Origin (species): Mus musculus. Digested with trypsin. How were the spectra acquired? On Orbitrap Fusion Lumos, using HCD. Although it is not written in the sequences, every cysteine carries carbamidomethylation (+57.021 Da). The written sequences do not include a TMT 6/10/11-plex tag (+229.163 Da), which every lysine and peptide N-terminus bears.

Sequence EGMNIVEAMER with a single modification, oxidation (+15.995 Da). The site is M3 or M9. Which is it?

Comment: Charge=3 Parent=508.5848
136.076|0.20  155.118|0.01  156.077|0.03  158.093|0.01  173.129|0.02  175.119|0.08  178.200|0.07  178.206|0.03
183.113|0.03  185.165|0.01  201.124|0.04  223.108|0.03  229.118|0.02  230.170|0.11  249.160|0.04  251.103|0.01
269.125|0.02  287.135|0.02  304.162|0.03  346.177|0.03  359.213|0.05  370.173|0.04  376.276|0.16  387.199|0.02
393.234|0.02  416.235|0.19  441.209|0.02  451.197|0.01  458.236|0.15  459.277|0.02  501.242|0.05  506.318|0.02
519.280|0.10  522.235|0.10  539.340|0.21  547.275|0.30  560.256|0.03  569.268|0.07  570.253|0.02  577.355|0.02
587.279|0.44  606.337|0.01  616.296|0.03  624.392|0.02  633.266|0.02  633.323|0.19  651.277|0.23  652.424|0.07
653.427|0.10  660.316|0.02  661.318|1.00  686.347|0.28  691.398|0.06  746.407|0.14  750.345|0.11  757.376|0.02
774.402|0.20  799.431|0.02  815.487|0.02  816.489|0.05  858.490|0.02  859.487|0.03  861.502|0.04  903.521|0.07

The modification sits at M9, so the peptide is EGMNIVEAM[+15.9949]ER. A modification at M9 accounts for b3 at 547.275, y5 at 651.277 and b4 at 661.318, whereas one at M3 does not.

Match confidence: almost certain
Annotation: 661.318 is b4, 587.279 is y5-CH4SO, 547.275 is b3, 686.347 is y6-CH4SO, 651.277 is y5, 774.402 is b5, 416.235 is b2, 633.323 is a4, 458.236 is y4-CH4SO, 746.407 is a5, 750.345 is y6, 230.170 is whole tag, 519.280 is a3, 522.235 is y4, 175.119 is y1, 359.213 is b1, 201.124 is int VE-CO, 304.162 is y2, 287.135 is y2-NH3, 229.118 is int VE, 633.266 is y5-H2O, 799.431 is y7-CH4SO, 387.199 is y3-CH4SO, 757.376 is b5-NH3, 158.093 is y1-NH3, 451.197 is y3